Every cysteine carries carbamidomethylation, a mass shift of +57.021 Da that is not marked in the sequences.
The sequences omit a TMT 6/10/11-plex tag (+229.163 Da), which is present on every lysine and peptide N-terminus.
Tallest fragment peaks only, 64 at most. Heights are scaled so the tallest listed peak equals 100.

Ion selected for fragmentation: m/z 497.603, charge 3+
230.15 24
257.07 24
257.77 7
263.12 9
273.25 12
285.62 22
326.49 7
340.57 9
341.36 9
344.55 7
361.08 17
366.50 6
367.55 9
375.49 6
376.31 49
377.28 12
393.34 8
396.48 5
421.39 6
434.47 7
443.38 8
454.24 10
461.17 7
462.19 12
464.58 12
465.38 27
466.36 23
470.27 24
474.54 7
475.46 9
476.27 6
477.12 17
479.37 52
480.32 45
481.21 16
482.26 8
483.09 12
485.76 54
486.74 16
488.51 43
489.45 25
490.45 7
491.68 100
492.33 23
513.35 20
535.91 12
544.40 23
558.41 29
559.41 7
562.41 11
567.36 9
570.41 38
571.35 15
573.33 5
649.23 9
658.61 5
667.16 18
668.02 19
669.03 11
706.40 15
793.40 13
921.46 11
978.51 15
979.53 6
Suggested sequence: GSSTSGSQGHK
Probability correct: 99%
PTMs: only the fixed ones; Monoisotopic mass: 1489.7891 Da; Intensity explained: 36%; Bonds covered: 7 of 10; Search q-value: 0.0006; Species: Homo sapiens; Neutral mass: 1489.787 Da
Fragment matches: 376.31 (y1), 513.35 (y2), 570.41 (y3), 393.34 (y5^2), 465.38 (y7^2), 562.41 (b4), 649.23 (b5), 706.40 (b6), 793.40 (b7), 921.46 (b8), 978.51 (b9), 558.41 (b10^2), 544.40 (b4-H2O), 491.68 (precursor-H2O^3), 377.28 (y1+i), 571.35 (y3+i), 979.53 (b9+i)

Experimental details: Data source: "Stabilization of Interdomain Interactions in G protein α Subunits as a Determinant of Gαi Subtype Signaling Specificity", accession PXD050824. The origin of the sample is Homo sapiens. The digest was prepared with trypsin. Data were collected with CID fragmentation on Orbitrap Fusion. Fragments were measured at unit resolution, so match them within 0.5 m/z.